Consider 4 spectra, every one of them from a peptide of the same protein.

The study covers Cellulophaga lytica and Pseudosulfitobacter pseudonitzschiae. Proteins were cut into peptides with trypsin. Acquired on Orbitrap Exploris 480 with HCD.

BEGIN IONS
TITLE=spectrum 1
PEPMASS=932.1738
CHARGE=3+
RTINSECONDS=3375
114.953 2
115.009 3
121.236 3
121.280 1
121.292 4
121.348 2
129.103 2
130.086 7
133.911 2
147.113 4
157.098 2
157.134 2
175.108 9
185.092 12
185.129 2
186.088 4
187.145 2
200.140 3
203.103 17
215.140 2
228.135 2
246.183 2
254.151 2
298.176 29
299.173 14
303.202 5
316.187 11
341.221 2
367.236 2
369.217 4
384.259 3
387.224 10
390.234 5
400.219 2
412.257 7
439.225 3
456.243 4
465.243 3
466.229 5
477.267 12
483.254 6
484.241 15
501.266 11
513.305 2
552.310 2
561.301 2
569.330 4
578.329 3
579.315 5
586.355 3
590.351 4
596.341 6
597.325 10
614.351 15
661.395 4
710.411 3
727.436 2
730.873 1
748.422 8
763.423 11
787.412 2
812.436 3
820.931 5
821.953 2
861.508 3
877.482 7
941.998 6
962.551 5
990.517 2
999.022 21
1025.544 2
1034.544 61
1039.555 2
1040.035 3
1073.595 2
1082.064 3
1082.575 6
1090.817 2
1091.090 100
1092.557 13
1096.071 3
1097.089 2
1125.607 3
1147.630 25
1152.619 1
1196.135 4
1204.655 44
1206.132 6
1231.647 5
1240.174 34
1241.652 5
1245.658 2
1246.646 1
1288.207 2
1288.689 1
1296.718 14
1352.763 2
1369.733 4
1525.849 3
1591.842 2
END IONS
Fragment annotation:
  129.103 y(1)-H2O
  130.086 y(1)-NH3
  147.113 y(1)
  157.098 int. GV
  157.134 int. LA-CO
  175.108 a(2)
  185.092 b(2)-H2O
  185.129 int. LA
  186.088 int. AN
  187.145 int. TL-CO
  200.140 int. NI-CO
  203.103 b(2)
  215.140 int. TL
  228.135 int. NI
  246.183 y(2)
  298.176 b(3)-H2O
  299.173 int. LAN
  303.202 y(3)
  316.187 b(3)
  341.221 int. NII
  369.217 b(4)-H2O
  387.224 b(4)
  390.234 y(4)
  400.219 int. TLAN
  412.257 int. LANI
  477.267 y(5)
  483.254 b(5)-H2O
  484.241 b(5)-NH3
  501.266 b(5)
  586.355 a(6)
  590.351 y(6)
  596.341 b(6)-H2O
  597.325 b(6)-NH3
  614.351 b(6)
  661.395 y(7)
  710.411 b(7)-NH3
  727.436 b(7)
  748.422 y(8)
  763.423 y(14)++
  812.436 y(15)-NH3++
  820.931 y(15)++
  861.508 y(9)
  877.482 y(16)++
  941.998 y(17)++
  962.551 y(10)
  990.517 y(18)-NH3++
  999.022 y(18)++
  1025.544 y(19)-H2O++
  1034.544 y(19)++
  1082.064 y(20)-H2O++
  1082.575 y(20)-NH3++
  1091.090 y(20)++
  1125.607 y(11)
  1147.630 y(21)++
  1196.135 y(22)-NH3++
  1204.655 y(22)++
  1231.647 y(23)-NH3++
  1240.174 y(23)++
  1246.646 b(23)++
  1288.207 y(24)-NH3++
  1296.718 y(24)++
  1369.733 y(13)
  1525.849 y(14)
Ranking: {"TTLANIIANEIDRPFYTLSAISSGVK": 0.99}

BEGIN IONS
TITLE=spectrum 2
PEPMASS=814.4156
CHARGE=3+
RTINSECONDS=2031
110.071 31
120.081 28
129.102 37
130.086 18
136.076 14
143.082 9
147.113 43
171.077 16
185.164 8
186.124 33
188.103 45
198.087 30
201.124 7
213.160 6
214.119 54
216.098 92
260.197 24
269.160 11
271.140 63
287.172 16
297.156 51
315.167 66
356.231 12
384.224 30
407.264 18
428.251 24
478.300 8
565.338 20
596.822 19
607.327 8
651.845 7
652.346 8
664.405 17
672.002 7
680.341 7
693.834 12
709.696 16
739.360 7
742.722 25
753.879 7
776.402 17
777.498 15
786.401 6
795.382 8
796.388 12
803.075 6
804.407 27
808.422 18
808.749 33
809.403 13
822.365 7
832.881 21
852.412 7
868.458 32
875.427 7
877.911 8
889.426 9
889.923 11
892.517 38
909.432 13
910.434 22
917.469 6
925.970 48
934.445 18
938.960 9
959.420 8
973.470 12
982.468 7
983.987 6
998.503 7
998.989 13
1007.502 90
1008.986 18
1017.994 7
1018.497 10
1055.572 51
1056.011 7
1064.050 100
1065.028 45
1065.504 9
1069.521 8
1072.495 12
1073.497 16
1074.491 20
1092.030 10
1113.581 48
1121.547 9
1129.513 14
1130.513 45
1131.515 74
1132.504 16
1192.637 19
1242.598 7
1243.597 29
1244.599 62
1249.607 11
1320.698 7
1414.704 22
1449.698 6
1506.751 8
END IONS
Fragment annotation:
  110.071 immonium H
  120.081 immonium F
  129.102 y(1)-H2O
  130.086 y(1)-NH3
  136.076 immonium Y
  147.113 y(1)
  185.164 int. VL-CO
  188.103 a(2)
  198.087 b(2)-H2O
  201.124 int. TV
  213.160 int. VL
  216.098 b(2)
  260.197 y(2)
  287.172 a(3)
  297.156 b(3)-H2O
  315.167 b(3)
  407.264 y(3)
  428.251 b(4)
  478.300 y(4)
  565.338 y(5)
  596.822 y(10)++
  651.845 y(11)-H2O++
  652.346 y(11)-NH3++
  664.405 y(6)
  693.834 b(12)++
  709.696 y(18)+++
  742.722 y(19)+++
  753.879 y(13)++
  776.402 y(20)+++
  804.407 y(14)++
  808.422 parent-H2O+++
  808.749 parent-NH3+++
  832.881 b(14)++
  868.458 y(15)++
  889.426 b(15)++
  889.923 b(15)++ 13C
  892.517 y(8)
  917.469 b(8)-H2O
  925.970 y(16)++
  938.960 b(16)++
  973.470 b(17)-H2O++
  982.468 b(17)++
  998.503 y(17)-H2O++
  998.989 y(17)-NH3++
  1007.502 y(17)++
  1008.986 b(18)-H2O++
  1017.994 b(18)++
  1018.497 b(18)++ 13C
  1055.572 y(9)
  1064.050 y(18)++
  1113.581 y(19)++
  1121.547 b(10)
  1192.637 y(10)
  1249.607 b(11)
  1320.698 y(11)
  1506.751 y(13)
Ranking: {"NTVLYDKTGEQHYDIVSAFIK": 0.99}

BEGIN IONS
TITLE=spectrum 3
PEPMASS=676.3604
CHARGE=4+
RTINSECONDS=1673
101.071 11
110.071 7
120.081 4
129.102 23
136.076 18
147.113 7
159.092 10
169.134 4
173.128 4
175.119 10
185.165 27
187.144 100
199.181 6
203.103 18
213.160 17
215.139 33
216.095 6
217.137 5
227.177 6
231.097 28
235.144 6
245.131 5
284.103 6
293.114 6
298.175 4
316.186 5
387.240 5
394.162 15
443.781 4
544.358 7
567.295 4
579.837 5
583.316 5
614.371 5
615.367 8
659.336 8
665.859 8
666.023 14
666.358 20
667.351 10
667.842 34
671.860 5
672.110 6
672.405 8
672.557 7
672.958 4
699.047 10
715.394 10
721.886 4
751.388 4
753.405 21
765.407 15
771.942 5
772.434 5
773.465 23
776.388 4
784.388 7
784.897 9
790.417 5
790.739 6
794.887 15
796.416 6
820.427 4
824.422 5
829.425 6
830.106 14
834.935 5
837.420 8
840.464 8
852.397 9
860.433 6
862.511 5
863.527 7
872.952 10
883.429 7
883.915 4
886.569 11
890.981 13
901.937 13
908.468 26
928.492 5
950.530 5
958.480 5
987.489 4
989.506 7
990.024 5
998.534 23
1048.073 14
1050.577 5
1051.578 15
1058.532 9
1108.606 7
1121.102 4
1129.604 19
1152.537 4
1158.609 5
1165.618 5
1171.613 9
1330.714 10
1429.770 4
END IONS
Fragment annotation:
  101.071 immonium Q
  110.071 immonium H
  136.076 immonium Y
  175.119 y(1)
  185.165 int. LV-CO
  187.144 a(2)
  203.103 int. TE-CO
  213.160 int. LV
  215.139 b(2)
  231.097 int. TE
  293.114 int. EY
  298.175 b(3)-H2O
  316.186 b(3)
  387.240 y(6)++
  394.162 int. TEY
  443.781 y(7)++
  544.358 y(4)
  579.837 y(10)++
  665.859 y(12)++
  666.023 y(18)+++
  666.358 y(18)+++ 13C
  671.860 parent-H2O++++
  672.110 parent-NH3++++
  672.405 y(5)
  699.047 y(19)+++
  715.394 y(13)++
  753.405 y(20)+++
  771.942 y(14)++
  773.465 y(6)
  776.388 b(7)-H2O
  796.416 y(21)+++
  830.106 y(22)+++
  840.464 y(15)++
  890.981 y(16)++
  990.024 y(18)-NH3++
  998.534 y(18)++
  1048.073 y(19)++
  1121.102 y(20)-NH3++
  1129.604 y(20)++
  1330.714 y(12)
  1429.770 y(13)
Ranking: {"TLTEYVSQTHLVGDNGTLTQQIKR": 0.99}

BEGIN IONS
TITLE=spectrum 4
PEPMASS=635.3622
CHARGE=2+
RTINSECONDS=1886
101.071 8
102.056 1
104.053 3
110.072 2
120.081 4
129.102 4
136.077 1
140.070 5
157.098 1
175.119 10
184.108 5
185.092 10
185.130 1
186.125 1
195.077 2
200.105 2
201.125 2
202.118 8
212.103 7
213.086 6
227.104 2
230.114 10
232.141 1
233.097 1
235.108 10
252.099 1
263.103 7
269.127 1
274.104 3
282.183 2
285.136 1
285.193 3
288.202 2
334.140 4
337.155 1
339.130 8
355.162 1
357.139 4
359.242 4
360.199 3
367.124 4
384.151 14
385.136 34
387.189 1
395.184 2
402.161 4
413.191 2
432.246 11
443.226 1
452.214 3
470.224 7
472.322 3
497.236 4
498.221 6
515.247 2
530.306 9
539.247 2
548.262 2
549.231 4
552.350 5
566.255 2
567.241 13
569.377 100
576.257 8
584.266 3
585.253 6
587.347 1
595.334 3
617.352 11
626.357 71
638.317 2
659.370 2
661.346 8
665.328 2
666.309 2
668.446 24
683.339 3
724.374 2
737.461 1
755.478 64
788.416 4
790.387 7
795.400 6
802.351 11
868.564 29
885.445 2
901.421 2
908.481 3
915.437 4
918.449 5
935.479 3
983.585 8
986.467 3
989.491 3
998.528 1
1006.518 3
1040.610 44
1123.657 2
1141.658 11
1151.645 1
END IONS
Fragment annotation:
  101.071 a(1)
  175.119 y(1)
  185.130 int. LA
  201.125 int. LS
  202.118 a(2)
  212.103 b(2)-H2O
  213.086 b(2)-NH3
  230.114 b(2)
  269.127 b(3)-H2O
  274.104 int. TGD
  282.183 int. PLA
  288.202 y(2)
  359.242 y(3)
  384.151 b(4)-H2O
  385.136 b(4)-NH3
  387.189 int. TGDL
  402.161 b(4)
  472.322 y(4)
  497.236 b(5)-H2O
  498.221 b(5)-NH3
  515.247 b(5)
  552.350 y(5)-NH3
  569.377 y(5)
  584.266 b(6)-H2O
  585.253 b(6)-NH3
  626.357 parent-H2O++
  668.446 y(6)
  683.339 b(7)-H2O
  737.461 y(7)-H2O
  755.478 y(7)
  868.564 y(8)
  983.585 y(9)
  1040.610 y(10)
  1123.657 y(11)-H2O
  1141.658 y(11)
Ranking: {"QTGDLSVPLALR": 0.99}
Probably mixed in: HFQYPEIAQEMGIQGR/3 at m/z 635.31, with y(2) 232.141, b(2) 285.136, y(3) 360.199, b(3) 413.191, y(5) 530.306, b(4) 576.257, y(6) 661.346, y(7) 790.387, b(6) 802.351, b(7) 915.437, y(8) 918.449, b(8) 986.467

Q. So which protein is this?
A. Replication-associated recombination protein A (Celly_2132, F0REX8, Cellulophaga lytica).

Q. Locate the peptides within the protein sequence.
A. TLTEYVSQTHLVGDNGTLTQQIKR (13-36), TTLANIIANEIDRPFYTLSAISSGVK (53-78), NTVLYDKTGEQHYDIVSAFIK (229-249), QTGDLSVPLALR (347-358).

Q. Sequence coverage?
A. That is 83 of 425 residues, so 20%.